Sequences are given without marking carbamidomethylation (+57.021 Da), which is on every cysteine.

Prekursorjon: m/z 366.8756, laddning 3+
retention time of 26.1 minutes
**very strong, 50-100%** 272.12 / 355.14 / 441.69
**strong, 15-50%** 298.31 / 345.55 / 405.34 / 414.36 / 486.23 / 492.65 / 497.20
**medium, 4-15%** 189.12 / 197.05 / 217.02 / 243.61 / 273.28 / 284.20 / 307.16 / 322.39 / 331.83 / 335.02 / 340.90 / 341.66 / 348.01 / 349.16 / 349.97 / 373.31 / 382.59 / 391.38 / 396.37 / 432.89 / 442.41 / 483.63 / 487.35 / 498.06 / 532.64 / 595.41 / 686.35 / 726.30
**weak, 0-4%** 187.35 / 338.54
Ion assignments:
mz,ion
492.65,y_9^2+
272.12,y_2 or b_2
414.36,y_8^2+ or b_8^2+
Suggested sequence: DRGGKGQKPR - 65%
Neutral mass: 1097.605 Da

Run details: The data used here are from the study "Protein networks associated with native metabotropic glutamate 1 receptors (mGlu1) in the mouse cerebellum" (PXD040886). The analysed material came from Mus musculus. Digestion protease: trypsin. The mass spectrometer used was LTQ Orbitrap, with CID as the fragmentation method. Fragment masses are of low resolution, good to about 0.5 m/z.